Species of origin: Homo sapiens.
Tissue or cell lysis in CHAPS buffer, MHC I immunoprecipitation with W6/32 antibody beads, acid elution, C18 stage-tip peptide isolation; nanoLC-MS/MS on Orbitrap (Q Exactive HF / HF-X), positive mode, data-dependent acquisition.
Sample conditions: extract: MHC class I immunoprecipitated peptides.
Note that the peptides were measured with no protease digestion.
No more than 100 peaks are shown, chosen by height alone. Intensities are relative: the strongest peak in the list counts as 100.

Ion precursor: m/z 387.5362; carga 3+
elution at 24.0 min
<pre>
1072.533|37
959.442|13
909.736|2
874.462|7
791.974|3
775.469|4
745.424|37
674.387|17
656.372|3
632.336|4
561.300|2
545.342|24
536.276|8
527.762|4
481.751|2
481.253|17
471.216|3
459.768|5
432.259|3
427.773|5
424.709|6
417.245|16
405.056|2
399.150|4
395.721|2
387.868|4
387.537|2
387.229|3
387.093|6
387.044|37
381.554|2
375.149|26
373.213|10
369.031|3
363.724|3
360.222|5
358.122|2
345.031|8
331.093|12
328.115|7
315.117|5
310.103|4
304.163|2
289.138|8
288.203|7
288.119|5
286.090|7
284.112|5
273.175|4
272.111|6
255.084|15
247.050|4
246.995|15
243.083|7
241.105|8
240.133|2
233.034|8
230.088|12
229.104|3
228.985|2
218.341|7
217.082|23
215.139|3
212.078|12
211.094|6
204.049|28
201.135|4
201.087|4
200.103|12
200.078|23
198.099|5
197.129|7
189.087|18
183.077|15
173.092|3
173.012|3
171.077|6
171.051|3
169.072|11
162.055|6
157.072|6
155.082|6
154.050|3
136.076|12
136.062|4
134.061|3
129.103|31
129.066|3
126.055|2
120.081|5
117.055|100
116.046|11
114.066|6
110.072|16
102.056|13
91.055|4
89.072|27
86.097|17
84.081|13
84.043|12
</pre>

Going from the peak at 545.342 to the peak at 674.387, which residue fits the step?
The residue matching the gap of 129.045 is glutamate (E), residue mass 129.043.

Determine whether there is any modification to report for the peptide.
No, nothing to report.

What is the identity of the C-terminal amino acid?
Leucine or isoleucine (L/I)

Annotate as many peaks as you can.
84.043 immonium E-H2O, 84.081 immonium K-NH3, 86.097 immonium L/I, 102.056 immonium E, 183.077 b2-NH3, 200.103 b2, 273.175 y4++, 288.119 internal SEA, 288.203 y2, 373.213 y6++, 387.537 p+++, 399.150 b4-NH3, 417.245 y3, 481.253 y8++, 481.751 y8++ 13C, 536.276 y9-H2O++, 545.342 y4, 656.372 y5-H2O, 674.387 y5, 745.424 y6, 874.462 y7, 1072.533 y9-NH3

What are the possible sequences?
AQSEAEKERI
P(correct): 0.99

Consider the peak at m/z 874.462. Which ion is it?
Assignment for m/z 874.462: y7, i.e. the last 7 residues (EAEKERI), charge 1+.

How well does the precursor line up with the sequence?
Calculated m/z: 387.5350; error: +3.0 ppm.

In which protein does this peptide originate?
U5 small nuclear ribonucleoprotein 200 kDa helicase (SNRNP200, O75643), residues 337 to 346.